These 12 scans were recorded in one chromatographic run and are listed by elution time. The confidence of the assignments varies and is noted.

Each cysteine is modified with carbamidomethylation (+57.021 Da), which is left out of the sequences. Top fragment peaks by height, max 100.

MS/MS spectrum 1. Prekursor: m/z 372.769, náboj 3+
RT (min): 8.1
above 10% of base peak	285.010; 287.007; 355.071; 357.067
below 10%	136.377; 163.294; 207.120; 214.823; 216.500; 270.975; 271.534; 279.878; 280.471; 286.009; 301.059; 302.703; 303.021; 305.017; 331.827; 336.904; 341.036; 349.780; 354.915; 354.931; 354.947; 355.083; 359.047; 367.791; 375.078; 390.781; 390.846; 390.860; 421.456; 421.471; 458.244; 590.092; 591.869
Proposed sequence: none found

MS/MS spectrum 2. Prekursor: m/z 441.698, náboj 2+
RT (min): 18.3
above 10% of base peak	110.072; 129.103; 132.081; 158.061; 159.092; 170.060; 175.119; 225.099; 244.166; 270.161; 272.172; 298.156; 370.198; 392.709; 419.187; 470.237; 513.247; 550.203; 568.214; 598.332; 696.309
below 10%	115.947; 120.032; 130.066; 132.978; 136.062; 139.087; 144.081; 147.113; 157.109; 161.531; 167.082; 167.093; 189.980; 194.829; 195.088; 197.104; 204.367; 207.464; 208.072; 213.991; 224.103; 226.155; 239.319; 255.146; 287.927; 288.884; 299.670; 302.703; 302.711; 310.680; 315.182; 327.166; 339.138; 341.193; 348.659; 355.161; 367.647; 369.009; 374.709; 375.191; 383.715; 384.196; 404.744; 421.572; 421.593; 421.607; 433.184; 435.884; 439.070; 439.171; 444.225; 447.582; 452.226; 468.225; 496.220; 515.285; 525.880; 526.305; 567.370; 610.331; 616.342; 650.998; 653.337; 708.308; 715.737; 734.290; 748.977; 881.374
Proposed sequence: not identified

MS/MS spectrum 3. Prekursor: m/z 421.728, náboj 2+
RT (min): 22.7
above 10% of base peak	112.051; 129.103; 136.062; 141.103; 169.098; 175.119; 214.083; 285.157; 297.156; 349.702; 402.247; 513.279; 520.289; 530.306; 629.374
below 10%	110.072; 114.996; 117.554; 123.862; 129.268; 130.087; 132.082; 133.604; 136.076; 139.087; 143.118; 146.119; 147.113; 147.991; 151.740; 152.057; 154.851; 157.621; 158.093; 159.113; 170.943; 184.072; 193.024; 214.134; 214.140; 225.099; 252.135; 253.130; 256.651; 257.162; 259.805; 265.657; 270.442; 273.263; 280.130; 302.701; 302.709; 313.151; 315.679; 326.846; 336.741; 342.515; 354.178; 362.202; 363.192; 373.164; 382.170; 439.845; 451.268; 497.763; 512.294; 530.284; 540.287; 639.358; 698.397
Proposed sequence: unidentified

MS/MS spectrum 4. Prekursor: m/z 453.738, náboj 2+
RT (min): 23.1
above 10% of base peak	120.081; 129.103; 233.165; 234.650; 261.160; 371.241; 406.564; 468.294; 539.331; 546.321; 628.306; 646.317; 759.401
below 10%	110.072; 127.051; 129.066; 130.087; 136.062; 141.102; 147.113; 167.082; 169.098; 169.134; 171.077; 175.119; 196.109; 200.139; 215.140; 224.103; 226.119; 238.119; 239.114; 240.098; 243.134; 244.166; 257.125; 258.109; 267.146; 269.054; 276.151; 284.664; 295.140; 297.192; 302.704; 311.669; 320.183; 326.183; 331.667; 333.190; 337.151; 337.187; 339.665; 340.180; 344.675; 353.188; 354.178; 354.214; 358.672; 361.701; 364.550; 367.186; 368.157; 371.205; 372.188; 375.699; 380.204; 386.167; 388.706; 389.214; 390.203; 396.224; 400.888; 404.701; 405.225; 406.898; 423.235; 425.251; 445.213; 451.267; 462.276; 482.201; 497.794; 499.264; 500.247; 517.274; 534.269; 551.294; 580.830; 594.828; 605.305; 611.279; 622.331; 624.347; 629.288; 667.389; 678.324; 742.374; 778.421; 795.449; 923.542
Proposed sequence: FLEQQNK
P(correct): 80%
Competing matches: none close
Ions assigned: {"imm(F)": 120.08, "a_2+": 233.17, "b_5+": 646.32, "y_6+": 759.40, "y_1-H2O+": 129.10, "b_5-H2O+": 628.31, "b_2+": 261.16, "b_4-H2O+": 500.25, "y_4+": 517.27, "b_3-H2O+": 372.19, "internal EQ-H2O": 240.10, "y_3+": 389.21, "y_4-H2O+": 499.26, "b_5-NH3+": 629.29, "y_3-H2O+": 371.21, "y_1+": 147.11, "y_1-NH3+": 130.09, "internal EQ": 258.11, "internal LE": 243.13, "internal QQ": 257.13, "internal LE-CO": 215.14, "internal EQQ-H2O": 368.16, "internal EQQ": 386.17, "y_6++": 380.20, "y_6-NH3+": 742.37, "b_3+": 390.20}

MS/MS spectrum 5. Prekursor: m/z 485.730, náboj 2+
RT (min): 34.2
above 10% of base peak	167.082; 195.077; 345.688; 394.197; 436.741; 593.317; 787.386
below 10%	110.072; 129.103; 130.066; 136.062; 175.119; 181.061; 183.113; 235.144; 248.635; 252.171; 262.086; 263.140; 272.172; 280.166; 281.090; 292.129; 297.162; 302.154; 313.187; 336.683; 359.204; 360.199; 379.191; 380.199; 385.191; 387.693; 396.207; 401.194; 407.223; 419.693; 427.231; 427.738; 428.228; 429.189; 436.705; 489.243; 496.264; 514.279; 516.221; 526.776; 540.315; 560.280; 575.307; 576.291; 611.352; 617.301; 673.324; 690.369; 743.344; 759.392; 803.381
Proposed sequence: LS(ph)PPHSPR
P(correct): 99%
Competing matches: none close
Monoisotopic mass: 969.4433 Da
Intensity explained: 51%
Taxon: Homo sapiens
Residues whose order the peaks leave open: none
Ions assigned: {"parent-H3PO4++": 436.74, "y_5+": 593.32, "y_6++": 345.69, "y_7-H3PO4++": 380.20, "y_4+": 496.26, "y_3+": 359.20, "y_6+": 690.37, "y_5++": 297.16, "y_4++": 248.64, "y_2+": 272.17, "b_2-H3PO4+": 183.11, "b_3-H3PO4+": 280.17, "y_7-H3PO4+": 759.39, "y_7++": 429.19, "y_1+": 175.12, "y_6-H2O++": 336.68, "b_2+": 281.09, "imm(H)": 110.07, "b_5-H3PO4+": 514.28, "y_5-NH3+": 576.29, "y_5-H2O+": 575.31}

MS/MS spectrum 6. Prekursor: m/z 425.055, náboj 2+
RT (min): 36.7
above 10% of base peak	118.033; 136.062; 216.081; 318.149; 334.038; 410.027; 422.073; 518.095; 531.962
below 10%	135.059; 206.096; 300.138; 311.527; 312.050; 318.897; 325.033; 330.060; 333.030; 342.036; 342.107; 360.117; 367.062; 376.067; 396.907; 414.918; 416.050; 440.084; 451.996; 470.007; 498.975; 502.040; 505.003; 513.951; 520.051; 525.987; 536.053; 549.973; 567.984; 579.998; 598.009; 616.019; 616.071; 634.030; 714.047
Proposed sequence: no peptide assigned

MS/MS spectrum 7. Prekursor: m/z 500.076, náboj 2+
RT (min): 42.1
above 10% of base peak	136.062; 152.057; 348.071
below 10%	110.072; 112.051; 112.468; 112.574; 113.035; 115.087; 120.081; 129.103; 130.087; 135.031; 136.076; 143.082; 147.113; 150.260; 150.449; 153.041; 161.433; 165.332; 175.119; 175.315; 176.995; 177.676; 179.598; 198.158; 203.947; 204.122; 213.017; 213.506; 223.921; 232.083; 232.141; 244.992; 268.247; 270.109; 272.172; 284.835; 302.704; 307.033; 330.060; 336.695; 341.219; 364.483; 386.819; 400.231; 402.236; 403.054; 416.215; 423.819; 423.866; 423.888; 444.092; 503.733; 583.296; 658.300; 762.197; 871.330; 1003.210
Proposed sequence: no confident match

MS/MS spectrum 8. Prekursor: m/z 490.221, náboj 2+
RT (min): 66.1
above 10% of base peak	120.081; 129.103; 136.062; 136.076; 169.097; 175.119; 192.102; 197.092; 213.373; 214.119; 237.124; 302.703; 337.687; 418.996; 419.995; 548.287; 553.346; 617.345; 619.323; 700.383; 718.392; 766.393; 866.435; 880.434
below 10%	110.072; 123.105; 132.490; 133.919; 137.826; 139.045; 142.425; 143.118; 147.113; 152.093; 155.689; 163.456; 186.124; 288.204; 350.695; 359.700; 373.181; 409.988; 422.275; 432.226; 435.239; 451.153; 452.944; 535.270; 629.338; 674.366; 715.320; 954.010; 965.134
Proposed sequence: no reliable match

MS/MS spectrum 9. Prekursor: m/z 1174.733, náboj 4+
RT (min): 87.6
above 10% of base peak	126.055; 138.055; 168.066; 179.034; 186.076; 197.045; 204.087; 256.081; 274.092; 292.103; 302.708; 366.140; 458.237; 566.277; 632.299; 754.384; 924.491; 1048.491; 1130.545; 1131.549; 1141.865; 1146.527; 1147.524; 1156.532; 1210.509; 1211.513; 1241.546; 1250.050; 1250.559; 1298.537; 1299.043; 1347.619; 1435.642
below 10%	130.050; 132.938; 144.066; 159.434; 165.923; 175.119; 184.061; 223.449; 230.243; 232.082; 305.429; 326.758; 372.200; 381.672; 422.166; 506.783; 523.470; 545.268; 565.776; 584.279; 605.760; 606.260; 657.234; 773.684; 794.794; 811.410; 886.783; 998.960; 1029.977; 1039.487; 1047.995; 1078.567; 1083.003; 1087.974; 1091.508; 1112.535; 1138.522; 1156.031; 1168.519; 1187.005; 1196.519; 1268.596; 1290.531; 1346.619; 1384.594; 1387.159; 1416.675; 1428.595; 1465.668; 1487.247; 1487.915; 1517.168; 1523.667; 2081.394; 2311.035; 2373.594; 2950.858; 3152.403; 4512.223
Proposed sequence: no reliable match

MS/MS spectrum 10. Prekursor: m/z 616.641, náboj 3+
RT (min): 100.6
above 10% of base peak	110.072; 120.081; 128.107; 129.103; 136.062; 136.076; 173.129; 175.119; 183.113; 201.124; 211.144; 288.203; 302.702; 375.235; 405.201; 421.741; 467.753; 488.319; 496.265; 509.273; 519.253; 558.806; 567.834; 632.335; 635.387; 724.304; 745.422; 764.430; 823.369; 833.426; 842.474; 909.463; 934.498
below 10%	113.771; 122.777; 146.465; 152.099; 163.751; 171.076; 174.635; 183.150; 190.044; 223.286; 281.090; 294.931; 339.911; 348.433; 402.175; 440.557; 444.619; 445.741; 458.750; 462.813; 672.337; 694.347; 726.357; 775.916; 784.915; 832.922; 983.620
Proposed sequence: LS(ph)PTYQHVPLLEGASR
P(correct): 90%
Competing matches: LSPT(ph)YQHVPLLEGASR (confidence 10%)
Positional isomers that this scan does not fully resolve.
Monoisotopic mass: 1846.8979 Da
Intensity explained: 33%
Taxon: Homo sapiens
Residues whose order the peaks leave open: L1-S2, P3-V8, E12-S15
Ions assigned, assuming the first: {"y_8+": 842.47, "y_5+": 519.25, "y_6+": 632.34, "b_7-H3PO4++": 405.20, "imm(H)": 110.07, "y_8++": 421.74, "y_1+": 175.12, "imm(Y)": 136.08, "b_2-H3PO4+": 183.11, "y_7+": 745.42, "b_6-H3PO4+": 672.34, "internal PTYQHV": 726.36, "b_2+": 281.09}

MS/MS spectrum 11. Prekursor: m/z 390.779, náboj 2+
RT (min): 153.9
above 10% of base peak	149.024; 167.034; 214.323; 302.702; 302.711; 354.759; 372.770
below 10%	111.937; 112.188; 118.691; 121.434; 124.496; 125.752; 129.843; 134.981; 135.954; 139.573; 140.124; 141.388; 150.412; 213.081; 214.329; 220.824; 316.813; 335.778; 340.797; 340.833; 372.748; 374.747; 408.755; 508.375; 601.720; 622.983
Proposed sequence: unknown

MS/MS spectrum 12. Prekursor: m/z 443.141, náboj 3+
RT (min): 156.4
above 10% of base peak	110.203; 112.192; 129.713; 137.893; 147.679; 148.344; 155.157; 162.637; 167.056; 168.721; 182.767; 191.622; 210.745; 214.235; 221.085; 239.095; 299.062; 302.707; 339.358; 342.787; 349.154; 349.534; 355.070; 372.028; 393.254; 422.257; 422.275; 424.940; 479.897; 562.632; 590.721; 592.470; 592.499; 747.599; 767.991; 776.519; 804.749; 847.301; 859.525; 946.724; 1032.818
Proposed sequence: no reliable match

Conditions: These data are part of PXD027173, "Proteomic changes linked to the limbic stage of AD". The biological source of the sample is Homo sapiens. Cryostat sections lysed in SDS/DTT, alkylated, ethanol precipitated; lysines chemically acetylated with NAS-d3 for global/acetylome, or Fe(III)-IMAC phosphopeptide enrichment; tryptic digestion; nanoLC C18 on Q Exactive HF-X, top20 or top15 DDA. Recorded for this sample: material: brain tissue, hippocampal formation; clinical group: Alzheimer's disease (Braak stage III-IV); extract: Fe(III)-IMAC phosphopeptide enrichment. Protease: trypsin. Fragmentation technique: HCD.